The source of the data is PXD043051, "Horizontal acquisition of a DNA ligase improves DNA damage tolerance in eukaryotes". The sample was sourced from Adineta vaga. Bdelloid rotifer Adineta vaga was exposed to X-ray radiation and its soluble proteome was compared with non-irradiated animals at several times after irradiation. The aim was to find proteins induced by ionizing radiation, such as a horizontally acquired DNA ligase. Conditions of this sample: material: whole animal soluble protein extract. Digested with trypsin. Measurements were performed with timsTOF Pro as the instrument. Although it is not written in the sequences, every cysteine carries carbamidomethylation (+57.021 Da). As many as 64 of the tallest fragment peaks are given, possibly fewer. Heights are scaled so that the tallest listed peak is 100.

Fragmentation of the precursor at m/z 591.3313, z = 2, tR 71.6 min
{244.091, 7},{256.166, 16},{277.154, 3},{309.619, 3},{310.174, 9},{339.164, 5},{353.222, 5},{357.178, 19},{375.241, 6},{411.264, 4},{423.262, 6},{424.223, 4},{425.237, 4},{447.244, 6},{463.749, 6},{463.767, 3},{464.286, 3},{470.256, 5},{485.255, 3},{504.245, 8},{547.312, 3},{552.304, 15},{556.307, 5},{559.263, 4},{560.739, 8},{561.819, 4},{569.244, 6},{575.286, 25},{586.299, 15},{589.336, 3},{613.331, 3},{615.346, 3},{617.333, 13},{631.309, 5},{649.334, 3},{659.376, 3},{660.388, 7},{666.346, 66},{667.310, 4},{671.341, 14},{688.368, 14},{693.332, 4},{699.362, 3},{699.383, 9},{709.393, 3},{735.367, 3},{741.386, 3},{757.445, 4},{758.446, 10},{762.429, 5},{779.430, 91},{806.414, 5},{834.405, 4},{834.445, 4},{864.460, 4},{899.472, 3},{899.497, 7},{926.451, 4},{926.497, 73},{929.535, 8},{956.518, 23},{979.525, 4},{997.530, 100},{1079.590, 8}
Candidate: ALAFLNELYK
Certainty: confident
Other candidates: none in contention
Modifications: none; Formula: C57H88N12O15; Monoisotopic mass: 1180.6492 Da; Precursor error: -1.0 ppm; Matched intensity: 60%; Bond coverage: 7 of 9; Observed mass: 1180.648 Da
Assignments: 244.091: internal NE, 256.166: b3, 277.154: internal LY, 310.174: y2, 339.164: internal LNE-H2O, 357.178: internal LNE, 423.262: y3, 463.749: y7(2+), 504.245: internal FLNE, 552.304: y4, 613.331: b6-NH3, 666.346: y5, 741.386: b7-H2O, 779.430: y6, 926.497: y7, 979.525: y8-H2O, 997.530: y8